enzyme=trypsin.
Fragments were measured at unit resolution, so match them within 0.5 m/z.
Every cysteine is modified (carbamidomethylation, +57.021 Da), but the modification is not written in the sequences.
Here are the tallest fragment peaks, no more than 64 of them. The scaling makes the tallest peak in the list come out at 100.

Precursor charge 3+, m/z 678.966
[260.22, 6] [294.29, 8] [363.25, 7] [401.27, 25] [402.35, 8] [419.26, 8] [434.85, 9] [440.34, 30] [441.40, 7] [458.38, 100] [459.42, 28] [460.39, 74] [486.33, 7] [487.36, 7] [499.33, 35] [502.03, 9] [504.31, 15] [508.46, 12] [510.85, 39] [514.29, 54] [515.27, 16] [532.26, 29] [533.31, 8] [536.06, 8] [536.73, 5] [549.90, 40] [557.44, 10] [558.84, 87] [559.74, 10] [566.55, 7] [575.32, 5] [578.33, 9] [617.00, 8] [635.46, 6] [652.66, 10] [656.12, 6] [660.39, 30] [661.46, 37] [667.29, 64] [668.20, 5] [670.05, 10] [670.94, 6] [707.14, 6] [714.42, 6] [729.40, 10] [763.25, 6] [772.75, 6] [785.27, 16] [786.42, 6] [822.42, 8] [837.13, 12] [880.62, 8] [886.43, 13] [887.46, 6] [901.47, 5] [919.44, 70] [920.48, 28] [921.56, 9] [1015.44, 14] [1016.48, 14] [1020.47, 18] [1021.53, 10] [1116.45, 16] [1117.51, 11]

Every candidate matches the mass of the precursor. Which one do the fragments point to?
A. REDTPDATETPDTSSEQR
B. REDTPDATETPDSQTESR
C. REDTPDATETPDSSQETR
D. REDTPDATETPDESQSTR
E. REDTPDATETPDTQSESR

Answer D: REDTPDATETPDESQSTR.

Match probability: 99%
What each peak is: 363.25 y3; 401.27 b3; 402.35 b3 13C; 460.39 y8++; 499.33 b9-H2O++; 508.46 b9++; 510.85 y9++; 549.90 b10-H2O++; 558.84 b10++; 575.32 y10++; 578.33 y5; 617.00 y11-H2O++; 661.46 y12++; 714.42 b6; 729.40 b13++; 772.75 b14++; 785.27 b7; 786.42 b7 13C; 822.42 y7; 837.13 b15++; 880.62 b16++; 886.43 b8; 887.46 b8 13C; 901.47 y8-H2O; 919.44 y8; 920.48 y8 13C; 1015.44 b9; 1020.47 y9; 1021.53 y9 13C; 1116.45 b10; 1117.51 b10 13C